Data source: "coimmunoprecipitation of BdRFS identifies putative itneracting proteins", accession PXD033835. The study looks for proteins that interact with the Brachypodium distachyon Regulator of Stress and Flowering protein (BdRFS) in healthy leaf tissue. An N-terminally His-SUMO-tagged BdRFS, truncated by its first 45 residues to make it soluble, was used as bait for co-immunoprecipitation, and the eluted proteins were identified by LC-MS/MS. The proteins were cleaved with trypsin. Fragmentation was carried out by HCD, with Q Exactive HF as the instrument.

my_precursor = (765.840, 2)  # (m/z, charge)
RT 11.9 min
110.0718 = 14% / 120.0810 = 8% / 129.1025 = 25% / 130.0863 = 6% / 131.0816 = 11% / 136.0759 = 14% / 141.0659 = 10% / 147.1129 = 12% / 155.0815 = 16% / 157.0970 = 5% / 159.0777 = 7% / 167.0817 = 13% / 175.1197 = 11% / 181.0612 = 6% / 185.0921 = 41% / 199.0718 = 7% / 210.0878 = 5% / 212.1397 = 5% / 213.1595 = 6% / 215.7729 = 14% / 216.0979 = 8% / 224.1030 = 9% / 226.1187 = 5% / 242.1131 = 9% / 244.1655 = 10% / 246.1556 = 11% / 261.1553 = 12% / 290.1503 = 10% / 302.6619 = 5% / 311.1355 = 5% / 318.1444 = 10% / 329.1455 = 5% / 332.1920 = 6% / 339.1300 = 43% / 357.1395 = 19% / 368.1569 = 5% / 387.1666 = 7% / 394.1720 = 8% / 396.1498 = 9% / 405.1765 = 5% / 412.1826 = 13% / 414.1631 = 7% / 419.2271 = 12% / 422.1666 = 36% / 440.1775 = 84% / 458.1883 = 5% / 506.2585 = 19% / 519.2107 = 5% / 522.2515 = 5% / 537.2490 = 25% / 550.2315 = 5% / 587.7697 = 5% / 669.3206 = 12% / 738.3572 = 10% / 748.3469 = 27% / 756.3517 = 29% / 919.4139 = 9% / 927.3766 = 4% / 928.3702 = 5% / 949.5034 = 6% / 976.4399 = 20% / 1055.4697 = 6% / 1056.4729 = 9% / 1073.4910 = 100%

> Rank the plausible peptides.
[-17.0265]-QSGTTPGYSYSSANK (99%)

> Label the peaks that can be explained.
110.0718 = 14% ? / 120.0810 = 8% ? / 129.1025 = 25% y1-H2O / 130.0863 = 6% y1-NH3 / 131.0816 = 11% internal GT-CO / 136.0759 = 14% Y immonium / 141.0659 = 10% internal GT-H2O / 147.1129 = 12% y1 / 155.0815 = 16% internal PG / 157.0970 = 5% ? / 159.0777 = 7% internal GT / 167.0817 = 13% ? / 175.1197 = 11% ? / 181.0612 = 6% b2-H2O / 185.0921 = 41% ? / 199.0718 = 7% b2 / 210.0878 = 5% ? / 212.1397 = 5% ? / 213.1595 = 6% ? / 215.7729 = 14% ? / 216.0979 = 8% ? / 224.1030 = 9% ? / 226.1187 = 5% ? / 242.1131 = 9% ? / 244.1655 = 10% ? / 246.1556 = 11% ? / 261.1553 = 12% y2 / 290.1503 = 10% ? / 302.6619 = 5% ? / 311.1355 = 5% ? / 318.1444 = 10% internal PGY / 329.1455 = 5% a4 / 332.1920 = 6% y3 / 339.1300 = 43% b4-H2O / 357.1395 = 19% b4 / 368.1569 = 5% ? / 387.1666 = 7% ? / 394.1720 = 8% ? / 396.1498 = 9% ? / 405.1765 = 5% internal PGYS / 412.1826 = 13% ? / 414.1631 = 7% internal YSY / 419.2271 = 12% y4 / 422.1666 = 36% ? / 440.1775 = 84% b5-H2O / 458.1883 = 5% b5 / 506.2585 = 19% y5 / 519.2107 = 5% ? / 522.2515 = 5% ? / 537.2490 = 25% y10++ / 550.2315 = 5% ? / 587.7697 = 5% y11++ / 669.3206 = 12% y6 / 738.3572 = 10% ? / 748.3469 = 27% ? / 756.3517 = 29% y7 / 919.4139 = 9% y8 / 927.3766 = 4% ? / 928.3702 = 5% ? / 949.5034 = 6% ? / 976.4399 = 20% y9 / 1055.4697 = 6% y10-H2O / 1056.4729 = 9% y10-NH3 / 1073.4910 = 100% y10

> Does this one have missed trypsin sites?
None present.